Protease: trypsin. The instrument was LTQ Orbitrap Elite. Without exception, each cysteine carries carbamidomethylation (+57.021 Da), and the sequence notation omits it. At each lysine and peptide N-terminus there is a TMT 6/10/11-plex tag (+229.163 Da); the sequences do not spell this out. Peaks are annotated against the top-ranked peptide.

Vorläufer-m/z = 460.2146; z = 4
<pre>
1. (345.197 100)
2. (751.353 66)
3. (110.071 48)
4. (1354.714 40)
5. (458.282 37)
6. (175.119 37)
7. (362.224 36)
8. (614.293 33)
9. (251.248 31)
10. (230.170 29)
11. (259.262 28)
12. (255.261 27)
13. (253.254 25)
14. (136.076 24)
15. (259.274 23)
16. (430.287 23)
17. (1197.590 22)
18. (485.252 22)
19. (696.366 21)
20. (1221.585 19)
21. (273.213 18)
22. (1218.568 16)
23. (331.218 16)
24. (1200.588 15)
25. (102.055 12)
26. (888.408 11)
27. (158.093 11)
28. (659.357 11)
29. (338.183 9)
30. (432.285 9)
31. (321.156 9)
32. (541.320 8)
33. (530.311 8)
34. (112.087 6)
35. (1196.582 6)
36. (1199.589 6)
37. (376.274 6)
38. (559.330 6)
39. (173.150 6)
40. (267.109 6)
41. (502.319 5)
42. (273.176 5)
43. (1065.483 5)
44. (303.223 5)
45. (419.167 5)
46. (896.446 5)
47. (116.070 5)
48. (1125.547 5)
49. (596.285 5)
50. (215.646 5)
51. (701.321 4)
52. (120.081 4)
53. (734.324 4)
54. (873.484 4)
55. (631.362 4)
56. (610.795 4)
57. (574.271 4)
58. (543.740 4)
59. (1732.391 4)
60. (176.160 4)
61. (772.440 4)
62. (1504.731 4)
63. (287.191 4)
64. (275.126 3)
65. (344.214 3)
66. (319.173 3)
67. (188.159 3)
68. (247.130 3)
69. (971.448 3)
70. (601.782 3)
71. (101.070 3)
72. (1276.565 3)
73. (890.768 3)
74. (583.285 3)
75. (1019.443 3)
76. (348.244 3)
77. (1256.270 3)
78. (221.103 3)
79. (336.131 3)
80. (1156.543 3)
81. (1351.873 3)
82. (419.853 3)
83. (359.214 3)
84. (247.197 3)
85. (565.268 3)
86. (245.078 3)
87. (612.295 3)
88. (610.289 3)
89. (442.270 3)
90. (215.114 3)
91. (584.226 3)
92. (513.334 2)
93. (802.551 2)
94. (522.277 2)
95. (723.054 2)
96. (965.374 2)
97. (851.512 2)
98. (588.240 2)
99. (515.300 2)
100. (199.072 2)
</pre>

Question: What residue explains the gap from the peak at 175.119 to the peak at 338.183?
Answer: The step is 163.064; tyrosine (Y) has residue mass 163.063 and matches it.

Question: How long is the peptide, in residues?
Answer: Peptide length = 12 residues.

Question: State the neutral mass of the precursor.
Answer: (m/z − 1.00728) × 4 = 1836.829 Da.

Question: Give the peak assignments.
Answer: {"imm E": 102.055, "imm H": 110.071, "imm R-NH3": 112.087, "imm F": 120.081, "imm Y": 136.076, "y1-NH3+": 158.093, "y1+": 175.119, "intact tag": 230.170, "int ED": 245.078, "int HH-CO": 247.130, "int HE": 267.109, "int HH": 275.126, "y2-NH3+": 321.156, "y2+": 338.183, "b1+": 345.197, "a2+": 430.287, "b2+": 458.282, "y3+": 485.252, "b3-H2O+": 541.320, "b3+": 559.330, "y4-H2O+": 596.285, "y4+": 614.293, "y5-NH3+": 734.324, "y5+": 751.353, "y6+": 888.408, "y7-CH4SO+": 971.448}

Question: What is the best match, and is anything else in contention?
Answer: DITEDM[Oxidation]HHEFYR
Assignment confidence: 99%

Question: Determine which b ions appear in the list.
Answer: b1, b2 and b3.

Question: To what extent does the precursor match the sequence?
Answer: The theoretical m/z is 460.2149, which gives an error of -0.6 ppm.

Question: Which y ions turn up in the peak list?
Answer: y1, y2, y3, y4, y5 and y6.

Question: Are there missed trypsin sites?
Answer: It has none.